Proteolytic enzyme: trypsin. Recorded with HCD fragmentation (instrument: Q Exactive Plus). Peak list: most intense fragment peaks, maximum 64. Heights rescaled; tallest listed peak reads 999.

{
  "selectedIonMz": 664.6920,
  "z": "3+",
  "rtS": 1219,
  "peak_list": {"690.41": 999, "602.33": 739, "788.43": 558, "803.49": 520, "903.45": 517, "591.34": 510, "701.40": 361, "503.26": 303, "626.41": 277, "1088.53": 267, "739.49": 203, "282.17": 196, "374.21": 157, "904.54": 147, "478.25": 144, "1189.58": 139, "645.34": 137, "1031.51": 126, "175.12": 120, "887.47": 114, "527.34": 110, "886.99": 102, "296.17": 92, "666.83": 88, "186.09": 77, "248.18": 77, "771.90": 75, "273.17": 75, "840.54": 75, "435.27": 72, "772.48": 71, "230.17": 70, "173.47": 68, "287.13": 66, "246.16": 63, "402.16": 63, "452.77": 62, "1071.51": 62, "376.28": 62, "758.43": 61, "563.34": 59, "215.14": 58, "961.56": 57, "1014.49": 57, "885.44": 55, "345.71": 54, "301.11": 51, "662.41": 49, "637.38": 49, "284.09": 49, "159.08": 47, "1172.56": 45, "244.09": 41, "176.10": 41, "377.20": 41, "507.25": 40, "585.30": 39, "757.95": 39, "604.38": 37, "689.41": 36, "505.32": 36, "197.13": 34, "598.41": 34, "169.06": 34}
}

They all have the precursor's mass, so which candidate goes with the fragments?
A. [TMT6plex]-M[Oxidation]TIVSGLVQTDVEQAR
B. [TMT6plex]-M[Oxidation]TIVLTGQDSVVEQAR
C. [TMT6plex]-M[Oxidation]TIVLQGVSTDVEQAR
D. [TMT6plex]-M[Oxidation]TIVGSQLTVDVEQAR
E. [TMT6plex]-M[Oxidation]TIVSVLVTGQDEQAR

Selected: B, [TMT6plex]-M[Oxidation]TIVLTGQDSVVEQAR. Match counts for b and y ions: 9 for A, 18 for B, 11 for C, 9 for D and 8 for E.

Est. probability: 0.99
Interpreted peaks:
- y1, 175.12
- y2, 246.16
- y3, 374.21
- y4, 503.26
- y5, 602.33
- y6, 701.40
- y7, 788.43
- y8, 903.45
- y9, 1031.51
- y10, 1088.53
- y11, 1189.58
- b1, 377.20
- b2, 478.25
- b3, 591.34
- b4, 690.41
- b5, 803.49
- b6, 904.54
- b7, 961.56
- y5-NH3, 585.30
- y8-H2O, 885.44
- y9-NH3, 1014.49
- y9-H2O^2, 507.25
- y10-NH3, 1071.51
- y11-NH3, 1172.56
- b3-CH4SO, 527.34
- b4-CH4SO, 626.41
- b5-CH4SO, 739.49
- b6-CH4SO, 840.54
- a3, 563.34
- a4, 662.41
- internal-TG, 159.08
- internal-GQ, 186.09
- internal-TI-H2O, 197.13
- internal-TI, 215.14
- internal-QD, 244.09
- internal-TGQ, 287.13
- internal-GQD, 301.11
- internal-TGQD, 402.16
- cleaved tag, 230.17